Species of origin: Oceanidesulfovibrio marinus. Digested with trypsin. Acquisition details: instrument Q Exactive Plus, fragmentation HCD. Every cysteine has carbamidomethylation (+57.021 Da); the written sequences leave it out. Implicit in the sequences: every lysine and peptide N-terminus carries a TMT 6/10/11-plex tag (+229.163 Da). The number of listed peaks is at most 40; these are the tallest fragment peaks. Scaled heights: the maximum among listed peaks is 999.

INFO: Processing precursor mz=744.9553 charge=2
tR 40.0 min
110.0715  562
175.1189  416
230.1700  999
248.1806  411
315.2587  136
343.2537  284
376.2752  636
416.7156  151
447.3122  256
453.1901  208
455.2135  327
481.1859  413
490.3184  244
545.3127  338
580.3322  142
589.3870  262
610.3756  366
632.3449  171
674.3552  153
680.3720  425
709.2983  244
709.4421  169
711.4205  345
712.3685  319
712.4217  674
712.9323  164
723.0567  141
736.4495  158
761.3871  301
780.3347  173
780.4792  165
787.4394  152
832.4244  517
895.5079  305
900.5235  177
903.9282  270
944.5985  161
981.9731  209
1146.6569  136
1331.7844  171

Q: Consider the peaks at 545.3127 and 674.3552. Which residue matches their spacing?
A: A difference of 129.0425 is observed; it matches glutamate (E), residue mass 129.0426.

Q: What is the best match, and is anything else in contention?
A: LSDELIVNK
P(correct): 0.99

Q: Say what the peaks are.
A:
- 230.1700: whole tag
- 376.2752: y1
- 545.3127: b3
- 343.2537: b1
- 589.3870: y3
- 490.3184: y2
- 900.5235: b6
- 944.5985: y6
- 674.3552: b4
- 787.4394: b5
- 1146.6569: y8
- 315.2587: a1

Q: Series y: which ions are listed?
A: y1, y2, y3, y6 and y8.

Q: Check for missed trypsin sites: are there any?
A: None present.

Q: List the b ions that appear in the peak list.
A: b1, b3, b4, b5 and b6.

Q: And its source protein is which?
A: Na(+)/H(+) antiporter subunit D (E8L03_01100, A0ABX6NBI7), residues 511 to 519; number of other genes with the same peptide: 1.